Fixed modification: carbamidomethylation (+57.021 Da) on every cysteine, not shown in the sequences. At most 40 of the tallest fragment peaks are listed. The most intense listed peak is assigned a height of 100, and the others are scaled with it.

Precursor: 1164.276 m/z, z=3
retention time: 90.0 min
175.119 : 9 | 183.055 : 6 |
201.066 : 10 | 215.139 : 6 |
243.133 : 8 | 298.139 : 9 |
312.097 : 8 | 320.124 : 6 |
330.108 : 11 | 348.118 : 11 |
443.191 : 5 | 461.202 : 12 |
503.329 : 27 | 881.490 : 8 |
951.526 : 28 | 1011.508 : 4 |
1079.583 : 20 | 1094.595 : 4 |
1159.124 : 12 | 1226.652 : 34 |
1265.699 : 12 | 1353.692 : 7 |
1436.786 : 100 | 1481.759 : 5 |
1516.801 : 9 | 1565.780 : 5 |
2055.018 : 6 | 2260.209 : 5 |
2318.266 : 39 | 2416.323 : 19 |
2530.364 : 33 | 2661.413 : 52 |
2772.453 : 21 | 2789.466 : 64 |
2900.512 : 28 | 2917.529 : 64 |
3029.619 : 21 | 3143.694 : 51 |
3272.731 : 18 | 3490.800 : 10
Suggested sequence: W[+31.9898]ELLQQMNVGTRPINLEPIFQGYIDSLKR
Confidence: 0.90
Modifications: dioxidation on W1 | Explained intensity: 83% | Bonds covered: 15 of 28 | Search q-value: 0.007 | Observed mass: 3489.806 Da
Ion assignments: 175.12 -> y1; 503.33 -> y4; 951.53 -> y8; 1079.58 -> y9; 1226.65 -> y10; 1436.79 -> y12; 1159.12 -> y20^2; 2416.32 -> y21; 2530.36 -> y22; 1265.70 -> y22^2; 2661.41 -> y23; 2789.47 -> y24; 2917.53 -> y25; 3143.69 -> y27; 3272.73 -> y28; 348.12 -> b2; 461.20 -> b3; 2055.02 -> b17; 2772.45 -> y24-17; 2900.51 -> y25-17; 330.11 -> b2-18; 443.19 -> b3-18; 320.12 -> a2; 3490.80 -> prec; 215.14 -> int(EL-28); 243.13 -> int(EL)

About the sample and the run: Organism(s): Homo sapiens. Conditions of this sample: material: kidney allograft glomeruli (laser-microdissected, FFPE). Cleavage enzyme: trypsin. Instrument used: Q Exactive.